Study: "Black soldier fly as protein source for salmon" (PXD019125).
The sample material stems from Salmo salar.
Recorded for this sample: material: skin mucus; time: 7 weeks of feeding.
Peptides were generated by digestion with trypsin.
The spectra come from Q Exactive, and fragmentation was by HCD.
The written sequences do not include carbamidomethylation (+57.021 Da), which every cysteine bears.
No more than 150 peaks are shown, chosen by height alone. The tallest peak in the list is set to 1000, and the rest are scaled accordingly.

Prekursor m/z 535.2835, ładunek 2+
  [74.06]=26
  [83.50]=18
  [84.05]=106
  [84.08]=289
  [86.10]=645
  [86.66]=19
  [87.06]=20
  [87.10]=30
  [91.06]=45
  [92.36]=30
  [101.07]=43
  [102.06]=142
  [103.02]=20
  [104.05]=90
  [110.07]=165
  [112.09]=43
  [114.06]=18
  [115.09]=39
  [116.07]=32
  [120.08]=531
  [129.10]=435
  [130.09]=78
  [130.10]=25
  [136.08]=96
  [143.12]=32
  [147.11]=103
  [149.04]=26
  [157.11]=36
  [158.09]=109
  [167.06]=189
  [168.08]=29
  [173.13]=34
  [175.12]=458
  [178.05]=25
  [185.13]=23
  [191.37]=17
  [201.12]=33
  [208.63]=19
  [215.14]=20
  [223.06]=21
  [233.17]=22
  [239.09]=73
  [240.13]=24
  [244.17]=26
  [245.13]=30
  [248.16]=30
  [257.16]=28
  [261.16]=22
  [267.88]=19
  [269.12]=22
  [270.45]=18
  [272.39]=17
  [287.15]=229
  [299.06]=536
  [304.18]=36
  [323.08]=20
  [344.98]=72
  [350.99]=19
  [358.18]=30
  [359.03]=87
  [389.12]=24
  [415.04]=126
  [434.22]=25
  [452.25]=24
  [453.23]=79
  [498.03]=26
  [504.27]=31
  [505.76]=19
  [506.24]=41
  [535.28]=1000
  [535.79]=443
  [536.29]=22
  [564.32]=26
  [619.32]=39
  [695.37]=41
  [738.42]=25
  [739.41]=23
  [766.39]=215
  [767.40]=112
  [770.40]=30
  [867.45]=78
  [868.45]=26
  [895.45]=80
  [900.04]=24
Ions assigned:
84.05 imm E-H2O
86.10 imm L/I
87.10 imm L/I M+1
102.06 imm E
104.05 imm M
112.09 imm R-NH3
120.08 imm F
157.11 y1-H2O
158.09 y1-NH3
175.12 y1
233.17 int(FL-CO)
261.16 int(FL)
287.15 b2-NH3
304.18 b2
358.18 y3-NH3
434.22 b3-NH3
453.23 y7-NH3^2
506.24 y4
535.28 p^2
535.79 p^2 M+1
564.32 b4
619.32 y5
695.37 b5
766.39 b6
767.40 b6 M+1
867.45 a7
868.45 a7 M+1
895.45 b7
Potential peptides:
1) FRFLMAER - 0.99
Modifications: none
Chemical formula: C49H76N14O11S
Calculated mass: 1068.5539 Da
Matched intensity: 58%
Cleavages seen: 6 of 7
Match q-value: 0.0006
Source protein: L-lactate dehydrogenase (LDHB, B5X4K4)
Organism: Salmo salar
Precursor neutral mass: 1068.552 Da
Stretches of unproven order: F1-R2